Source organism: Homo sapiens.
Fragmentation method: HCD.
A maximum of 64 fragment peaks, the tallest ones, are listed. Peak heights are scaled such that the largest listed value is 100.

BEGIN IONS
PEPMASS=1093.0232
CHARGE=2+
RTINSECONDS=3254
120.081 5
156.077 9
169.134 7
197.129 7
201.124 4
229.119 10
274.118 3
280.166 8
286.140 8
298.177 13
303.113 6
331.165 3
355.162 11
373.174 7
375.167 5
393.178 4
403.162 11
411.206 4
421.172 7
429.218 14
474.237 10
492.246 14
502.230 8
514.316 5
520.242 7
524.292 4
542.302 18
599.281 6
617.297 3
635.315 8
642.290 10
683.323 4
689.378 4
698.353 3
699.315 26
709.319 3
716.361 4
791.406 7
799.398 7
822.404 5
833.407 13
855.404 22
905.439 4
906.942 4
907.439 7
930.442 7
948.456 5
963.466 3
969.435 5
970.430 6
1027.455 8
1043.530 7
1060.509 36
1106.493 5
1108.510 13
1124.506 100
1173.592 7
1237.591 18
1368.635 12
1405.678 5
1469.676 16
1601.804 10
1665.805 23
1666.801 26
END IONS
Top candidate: VEGSFPVTMLPGDGVGPELM[Oxidation]H
How sure: 99%
PTMs: oxidation on M20 | Precursor error: +4.0 ppm | Bond coverage: 16 of 20 | Species: Homo sapiens | Measured neutral mass: 2184.032 Da
Identified fragments: imm. F at 120.081, y1 at 156.077, int PV-CO at 169.134, int PV at 197.129, a2 at 201.124, b2 at 229.119, int PVT-H2O at 280.166, b3 at 286.140, int PVT at 298.177, y2 at 303.113, b4-H2O at 355.162, b4 at 373.174, int EGSF at 421.172, int PVTM at 429.218, a5 at 492.246, b5-H2O at 502.230, b5 at 520.242, int PVTML at 542.302, b6-H2O at 599.281, b6 at 617.297, y6-CH4SO at 635.315, y5 at 642.290, b7-H2O at 698.353, y6 at 699.315, b7 at 716.361, y8-CH4SO at 791.406, b8-H2O at 799.398, y16^2 at 833.407, y8 at 855.404, y17^2 at 906.942, y17^2+i at 907.439, b9-H2O at 930.442, b9 at 948.456, y9 at 970.430, y10 at 1027.455, b10-H2O at 1043.530, y11-CH4SO at 1060.509, y11-H2O at 1106.493, y11 at 1124.506, y12-CH4SO at 1173.592, y12 at 1237.591, y13 at 1368.635, y14-CH4SO at 1405.678, y14 at 1469.676, y16-CH4SO at 1601.804, y16 at 1665.805, y16+i at 1666.801